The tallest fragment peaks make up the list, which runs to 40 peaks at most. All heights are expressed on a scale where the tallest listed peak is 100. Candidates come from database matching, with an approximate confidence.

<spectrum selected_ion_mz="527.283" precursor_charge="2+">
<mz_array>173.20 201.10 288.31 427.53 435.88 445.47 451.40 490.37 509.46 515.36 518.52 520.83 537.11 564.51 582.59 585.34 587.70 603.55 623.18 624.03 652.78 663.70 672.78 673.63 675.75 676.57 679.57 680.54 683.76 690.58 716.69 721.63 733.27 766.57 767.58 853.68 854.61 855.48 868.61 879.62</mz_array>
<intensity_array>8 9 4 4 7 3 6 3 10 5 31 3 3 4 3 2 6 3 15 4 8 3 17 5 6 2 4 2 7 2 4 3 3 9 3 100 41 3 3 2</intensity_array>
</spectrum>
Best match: SISSDIYLR [0.99]
Chemical formula: C46H76N12O16
Calculated mass: 1052.5502 Da
Bonds covered: 6 of 8
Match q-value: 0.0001
Protein match: Peptidase S8/S53 domain-containing protein (SELMODRAFT_187138, D8TBN0)
Species: Selaginella moellendorffii
Neutral mass: 1052.551 Da
Stretches of unproven order: S1-I2, Y7-L8
Annotation:
  451.40 y3
  564.51 y4
  679.57 y5
  766.57 y6
  853.68 y7
  427.53 y7++
  201.10 b2
  490.37 b5
  603.55 b6
  879.62 b8
  585.34 b6-H2O
  173.20 a2
  518.52 p-H2O++
  767.58 y6 13C
  854.61 y7 13C

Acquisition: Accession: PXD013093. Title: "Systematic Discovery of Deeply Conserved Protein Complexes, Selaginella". Sample from Selaginella moellendorffii. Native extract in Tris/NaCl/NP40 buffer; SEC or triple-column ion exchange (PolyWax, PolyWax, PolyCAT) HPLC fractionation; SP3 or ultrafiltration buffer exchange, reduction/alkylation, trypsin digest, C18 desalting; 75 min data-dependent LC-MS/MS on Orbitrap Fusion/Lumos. Conditions of this sample: run type: fraction series; material: green tissue; extract: native protein extract, size exclusion chromatography; fraction: SEC fraction 26. The protease here was trypsin. Source instrument: Orbitrap Fusion Lumos. The fragment scans are low resolution (about ±0.5 m/z).